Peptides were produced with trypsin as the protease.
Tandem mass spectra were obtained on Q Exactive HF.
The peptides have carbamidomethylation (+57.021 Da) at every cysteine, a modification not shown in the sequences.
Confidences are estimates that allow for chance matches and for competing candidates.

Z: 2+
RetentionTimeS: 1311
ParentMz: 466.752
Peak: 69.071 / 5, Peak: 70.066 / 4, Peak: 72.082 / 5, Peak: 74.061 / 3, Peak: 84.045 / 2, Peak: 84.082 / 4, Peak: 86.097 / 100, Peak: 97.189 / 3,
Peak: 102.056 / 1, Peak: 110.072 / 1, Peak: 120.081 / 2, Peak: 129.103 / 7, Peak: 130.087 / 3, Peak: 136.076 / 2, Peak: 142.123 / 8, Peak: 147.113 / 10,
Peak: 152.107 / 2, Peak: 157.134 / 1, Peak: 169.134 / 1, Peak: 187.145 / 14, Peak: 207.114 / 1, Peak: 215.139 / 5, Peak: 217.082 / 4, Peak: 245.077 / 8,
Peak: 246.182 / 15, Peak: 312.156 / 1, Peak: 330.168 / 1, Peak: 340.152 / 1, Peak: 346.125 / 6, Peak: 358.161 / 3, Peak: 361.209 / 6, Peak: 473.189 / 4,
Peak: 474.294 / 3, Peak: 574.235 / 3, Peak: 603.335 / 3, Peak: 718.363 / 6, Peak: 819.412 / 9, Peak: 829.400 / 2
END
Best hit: ITDEIDVK - 99%
Calculated monoisotopic mass: 931.4862 Da
Matched intensity: 86%
Peak identities: Imm-L/I 86.10, y2+ 246.18, a2+ 187.15, y1+ 147.11, y7+ 819.41, int DE 245.08, y1-H2O+ 129.10, y6+ 718.36, y3+ 361.21, int TDE 346.13, Imm-V 72.08, b2+ 215.14, int TD 217.08, int DEID 473.19, Imm-K-NH3 84.08, y4+ 474.29, y1-NH3+ 130.09, Imm-T 74.06, y5+ 603.34, int DEI 358.16, Imm-E-H2O 84.05, Imm-E 102.06, int DEI-H2O 340.15, b3+ 330.17, b3-H2O+ 312.16